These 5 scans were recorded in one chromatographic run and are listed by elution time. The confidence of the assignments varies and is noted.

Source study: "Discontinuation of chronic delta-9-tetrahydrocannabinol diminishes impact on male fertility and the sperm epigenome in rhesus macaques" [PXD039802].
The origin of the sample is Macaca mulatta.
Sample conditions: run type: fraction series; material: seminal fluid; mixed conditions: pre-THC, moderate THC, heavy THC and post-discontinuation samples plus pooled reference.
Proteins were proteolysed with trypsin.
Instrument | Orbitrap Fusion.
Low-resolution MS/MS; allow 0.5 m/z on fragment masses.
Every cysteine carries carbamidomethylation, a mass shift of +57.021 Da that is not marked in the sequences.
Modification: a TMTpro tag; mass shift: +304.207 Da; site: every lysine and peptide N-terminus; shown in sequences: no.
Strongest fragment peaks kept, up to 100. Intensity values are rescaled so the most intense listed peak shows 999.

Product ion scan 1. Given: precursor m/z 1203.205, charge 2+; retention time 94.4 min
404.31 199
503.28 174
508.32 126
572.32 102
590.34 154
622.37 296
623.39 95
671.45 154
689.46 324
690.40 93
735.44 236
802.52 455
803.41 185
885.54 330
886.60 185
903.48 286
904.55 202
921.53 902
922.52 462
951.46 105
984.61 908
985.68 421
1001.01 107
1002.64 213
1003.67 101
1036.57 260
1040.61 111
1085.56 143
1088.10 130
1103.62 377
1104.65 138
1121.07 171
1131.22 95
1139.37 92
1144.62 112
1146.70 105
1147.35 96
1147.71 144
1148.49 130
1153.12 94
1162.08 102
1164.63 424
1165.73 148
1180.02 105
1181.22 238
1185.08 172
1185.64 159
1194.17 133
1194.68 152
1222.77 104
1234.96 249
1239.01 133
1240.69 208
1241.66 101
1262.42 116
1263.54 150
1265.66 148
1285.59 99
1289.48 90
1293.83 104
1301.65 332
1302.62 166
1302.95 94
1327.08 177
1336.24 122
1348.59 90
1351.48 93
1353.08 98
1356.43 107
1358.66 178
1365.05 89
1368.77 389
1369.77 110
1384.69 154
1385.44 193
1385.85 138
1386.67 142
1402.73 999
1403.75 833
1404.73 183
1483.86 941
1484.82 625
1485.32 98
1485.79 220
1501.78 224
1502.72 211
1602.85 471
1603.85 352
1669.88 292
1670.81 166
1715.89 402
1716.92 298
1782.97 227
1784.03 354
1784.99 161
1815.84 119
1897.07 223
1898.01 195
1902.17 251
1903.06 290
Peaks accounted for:
y2+: 508.32
y3+: 622.37
y4+: 735.44
y5+: 921.53
y6+: 1036.57
y7+: 1164.63
y8+: 1301.65
y9+: 1402.73
y10+: 1501.78
y11+: 1602.85
y12+: 1715.89
y14+: 1902.17
y14++: 951.46
y15++: 1001.01
b1+: 404.31
b2+: 503.28
b3+: 590.34
b4+: 689.46
b5+: 802.52
b7+: 1002.64
b8+: 1103.62
b9+: 1240.69
b10+: 1368.77
b11+: 1483.86
b12+: 1669.88
b13+: 1782.97
b14+: 1897.07
y9-H2O+: 1384.69
b3-H2O+: 572.32
b4-H2O+: 671.45
b6-H2O+: 885.54
b7-H2O+: 984.61
b9-H2O+: 1222.77
b6+ or y5-H2O+: 903.48
y3+ 13C: 623.39
b4+ 13C: 690.40
b5+ 13C: 803.41
b6-H2O+ 13C: 886.60
y5+ 13C: 922.52
b7-H2O+ 13C: 985.68
b7+ 13C: 1003.67
b8+ 13C: 1104.65
y7+ 13C: 1165.73
b9+ 13C: 1241.66
y8+ 13C: 1302.62
b10+ 13C: 1369.77
y9+ 13C: 1403.75
b11+ 13C: 1484.82
y10+ 13C: 1502.72
y11+ 13C: 1603.85
b12+ 13C: 1670.81
y12+ 13C: 1716.92
b14+ 13C: 1898.01
y14+ 13C: 1903.06
Match: VVSVLTVTHQDWLNGK as its M+1 isotope
Conf.: 0.99
Other candidates: none

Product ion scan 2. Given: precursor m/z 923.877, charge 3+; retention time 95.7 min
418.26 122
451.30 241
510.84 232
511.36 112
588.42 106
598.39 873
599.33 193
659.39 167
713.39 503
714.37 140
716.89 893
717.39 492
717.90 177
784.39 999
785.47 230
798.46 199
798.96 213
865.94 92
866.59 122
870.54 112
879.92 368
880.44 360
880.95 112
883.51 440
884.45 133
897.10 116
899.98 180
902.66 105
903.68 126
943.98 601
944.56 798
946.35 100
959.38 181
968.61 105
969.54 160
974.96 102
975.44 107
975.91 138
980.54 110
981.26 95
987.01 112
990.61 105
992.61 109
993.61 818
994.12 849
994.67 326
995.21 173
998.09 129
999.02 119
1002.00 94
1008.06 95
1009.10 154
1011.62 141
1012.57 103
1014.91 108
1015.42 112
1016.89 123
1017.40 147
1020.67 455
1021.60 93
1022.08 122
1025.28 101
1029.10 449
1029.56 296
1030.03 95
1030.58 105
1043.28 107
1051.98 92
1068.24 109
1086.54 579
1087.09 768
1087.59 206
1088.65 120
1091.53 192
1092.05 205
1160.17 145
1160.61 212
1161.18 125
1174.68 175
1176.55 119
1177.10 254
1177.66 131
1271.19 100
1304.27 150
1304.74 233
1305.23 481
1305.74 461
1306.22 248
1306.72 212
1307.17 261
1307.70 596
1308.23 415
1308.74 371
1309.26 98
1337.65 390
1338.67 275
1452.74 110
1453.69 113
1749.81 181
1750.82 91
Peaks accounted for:
y1+: 451.30
y2+: 598.39
y3+: 713.39
y4+: 784.39
y5+: 883.51
y6+: 1011.62
y7+: 1174.68
y8+: 1337.65
y9+: 1452.74
y12+: 1749.81
y13++: 1092.05
y15++: 1177.10
b1+: 418.26
b3+: 588.42
b4+: 1020.67
b4++: 510.84
b7++: 659.39
b8++: 716.89
b9++: 798.96
b10++: 879.92
b11++: 943.98
b12++: 993.61
b13++: 1029.10
b14++: 1087.09
b15++: 1160.61
y2+ 13C: 599.33
y3+ 13C: 714.37
y4+ 13C: 785.47
y5+ 13C: 884.45
y6+ 13C: 1012.57
b4+ 13C: 1021.60
y8+ 13C: 1338.67
y9+ 13C: 1453.69
y12+ 13C: 1750.82
Match: LGIKPSIN[Deamidated]YYQVADFK
Conf.: 0.98
Other candidates: none

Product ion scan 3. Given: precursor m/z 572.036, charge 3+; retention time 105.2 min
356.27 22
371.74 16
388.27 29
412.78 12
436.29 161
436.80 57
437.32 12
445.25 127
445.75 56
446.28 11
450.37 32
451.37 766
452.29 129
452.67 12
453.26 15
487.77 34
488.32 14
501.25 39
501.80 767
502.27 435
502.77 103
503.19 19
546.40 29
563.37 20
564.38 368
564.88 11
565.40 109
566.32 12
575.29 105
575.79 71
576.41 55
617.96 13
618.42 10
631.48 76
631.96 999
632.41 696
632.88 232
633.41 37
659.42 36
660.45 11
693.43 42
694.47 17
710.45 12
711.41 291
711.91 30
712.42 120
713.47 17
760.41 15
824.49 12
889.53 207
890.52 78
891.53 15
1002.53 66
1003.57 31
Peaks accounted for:
y1+: 451.37
y2+: 564.38
y3+: 711.41
y3++: 356.27
b4+: 659.42
b6+: 889.53
b6++: 445.25
b7+: 1002.53
b7++: 501.80
b8++: 575.29
b9++: 631.96
y3-H2O+: 693.43
b6-H2O++: 436.29
y1+ 13C: 452.29
b4+ 13C: 660.45
y3-H2O+ 13C: 694.47
b6+ 13C: 890.52
b7+ 13C: 1003.57
Match: ALGITEIFIK as its M+1 isotope
Conf.: 0.99
Other candidates: none

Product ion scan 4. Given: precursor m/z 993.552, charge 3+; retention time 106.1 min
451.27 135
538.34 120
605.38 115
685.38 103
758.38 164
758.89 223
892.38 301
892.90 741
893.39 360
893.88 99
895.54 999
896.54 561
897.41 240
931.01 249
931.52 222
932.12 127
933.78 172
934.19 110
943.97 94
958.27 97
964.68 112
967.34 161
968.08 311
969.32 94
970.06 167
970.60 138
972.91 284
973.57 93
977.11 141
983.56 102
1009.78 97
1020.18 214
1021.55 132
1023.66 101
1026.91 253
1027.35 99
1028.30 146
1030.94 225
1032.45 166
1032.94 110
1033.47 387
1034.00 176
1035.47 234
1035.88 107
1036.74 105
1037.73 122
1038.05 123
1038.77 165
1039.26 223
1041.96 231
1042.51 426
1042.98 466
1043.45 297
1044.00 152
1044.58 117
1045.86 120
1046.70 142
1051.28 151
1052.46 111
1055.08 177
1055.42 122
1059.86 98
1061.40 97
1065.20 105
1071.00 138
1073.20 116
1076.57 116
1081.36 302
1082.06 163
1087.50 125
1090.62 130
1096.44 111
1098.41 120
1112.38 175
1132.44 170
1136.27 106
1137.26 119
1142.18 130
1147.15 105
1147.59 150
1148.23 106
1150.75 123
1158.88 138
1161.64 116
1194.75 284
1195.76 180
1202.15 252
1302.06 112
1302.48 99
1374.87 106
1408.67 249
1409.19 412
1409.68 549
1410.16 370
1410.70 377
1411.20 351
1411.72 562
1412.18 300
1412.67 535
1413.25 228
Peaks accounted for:
y1+: 451.27
y2+: 538.34
y3+: 685.38
y5+: 895.54
y8+: 1194.75
y15++: 1042.98
b6+: 893.39
b13++: 892.90
b16++: 1042.51
b17++: 1090.62
b18++: 1147.15
y5+ 13C: 896.54
y8+ 13C: 1195.76
Match: ASISTENFRPNFDVSIPLFSK as its M+1 isotope
Conf.: 0.40
Other candidates: ASISTENFRPN[Deamidated]FDVSIPLFSK - 0.20; ASISTEN[Deamidated]FRPNFDVSIPLFSK - 0.05; something else - 0.35

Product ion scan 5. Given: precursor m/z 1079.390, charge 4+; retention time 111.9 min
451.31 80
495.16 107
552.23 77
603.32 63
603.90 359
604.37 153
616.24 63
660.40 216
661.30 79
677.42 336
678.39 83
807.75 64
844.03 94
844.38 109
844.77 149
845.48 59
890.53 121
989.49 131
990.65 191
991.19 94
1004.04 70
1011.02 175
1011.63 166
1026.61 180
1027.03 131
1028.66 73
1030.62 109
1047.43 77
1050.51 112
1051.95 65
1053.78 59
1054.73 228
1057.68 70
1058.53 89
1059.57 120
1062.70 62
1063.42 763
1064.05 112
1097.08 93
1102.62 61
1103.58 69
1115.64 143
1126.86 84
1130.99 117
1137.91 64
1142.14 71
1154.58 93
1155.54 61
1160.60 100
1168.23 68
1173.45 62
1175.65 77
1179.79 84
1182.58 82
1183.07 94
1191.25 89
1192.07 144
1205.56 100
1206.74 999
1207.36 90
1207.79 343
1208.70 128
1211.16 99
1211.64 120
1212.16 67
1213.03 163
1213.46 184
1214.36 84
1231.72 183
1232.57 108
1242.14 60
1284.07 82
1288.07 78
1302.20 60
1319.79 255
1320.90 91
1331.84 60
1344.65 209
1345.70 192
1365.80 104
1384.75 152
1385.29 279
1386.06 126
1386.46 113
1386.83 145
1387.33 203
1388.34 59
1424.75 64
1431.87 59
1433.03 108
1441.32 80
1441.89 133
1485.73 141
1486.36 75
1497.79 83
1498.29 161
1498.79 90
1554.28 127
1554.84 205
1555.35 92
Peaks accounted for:
y1+: 451.31
y3+: 677.42
y5+: 1206.74
y5++: 603.90
y6+: 1319.79
b3+: 604.37
b6+: 890.53
b7+: 989.49
b8+: 1102.62
b9+: 1231.72
b10+: 1344.65
b11+: 1441.89
b15++: 1097.08
b16++: 1154.58
b17++: 1211.64
b20++: 1384.75
b21++: 1441.32
b22++: 1498.29
b23++: 1554.84
b11-NH3+: 1424.75
b14-H2O++: 1030.62
y3-NH3+ or y6++: 660.40
y3+ 13C: 678.39
b9+ 13C: 1232.57
y6+ 13C: 1320.90
b10+ 13C: 1345.70
Match: VAEGTQVLELPFKGDDITM[Oxidation]VLILPKPEK as its M+1 isotope
Conf.: 0.99
Other candidates: none